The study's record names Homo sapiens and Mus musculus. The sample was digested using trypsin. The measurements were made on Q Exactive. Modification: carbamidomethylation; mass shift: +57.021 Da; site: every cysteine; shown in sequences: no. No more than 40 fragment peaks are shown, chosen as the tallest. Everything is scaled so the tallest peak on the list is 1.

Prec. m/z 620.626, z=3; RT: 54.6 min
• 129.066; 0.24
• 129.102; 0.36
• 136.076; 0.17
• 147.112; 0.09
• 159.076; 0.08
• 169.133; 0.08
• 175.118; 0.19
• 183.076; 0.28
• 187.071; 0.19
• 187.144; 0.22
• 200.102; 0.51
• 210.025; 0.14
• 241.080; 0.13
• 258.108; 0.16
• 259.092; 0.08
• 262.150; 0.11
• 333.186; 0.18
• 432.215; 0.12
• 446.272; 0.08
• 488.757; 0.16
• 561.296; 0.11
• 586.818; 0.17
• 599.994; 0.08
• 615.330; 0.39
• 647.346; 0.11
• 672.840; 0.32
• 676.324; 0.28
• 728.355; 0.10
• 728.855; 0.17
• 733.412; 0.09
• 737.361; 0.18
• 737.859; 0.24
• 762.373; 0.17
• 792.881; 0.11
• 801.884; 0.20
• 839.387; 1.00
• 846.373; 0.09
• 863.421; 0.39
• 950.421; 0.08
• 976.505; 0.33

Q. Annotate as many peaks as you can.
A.
y1	175.118
y2	262.150
y5	647.346
y6	762.373
y7	863.421
y7++	432.215
y8	976.505
y8++	488.757
y10++	586.818
y11++	615.330
y12++	672.840
y13++	737.361
y14++	801.884
b2	129.066
b3	258.108
y13-H2O++	728.355
y13-NH3++	728.855
y14-H2O++	792.881
internal-GE-CO	159.076
internal-GE	187.071
internal-EE-H2O	241.080
internal-EE	259.092
y13++ isotope	737.859

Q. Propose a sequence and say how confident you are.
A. AGEEEDGPVLTDEQKSR, firm

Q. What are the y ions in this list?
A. y1, y2, y5, y6, y7, y8, y10, y11, y12, y13 and y14.

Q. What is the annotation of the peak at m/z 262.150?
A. m/z 262.150: y2, the last 2 residues (SR), charge 1+.

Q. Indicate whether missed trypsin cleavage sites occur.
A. 1, on the C-terminal side of K15.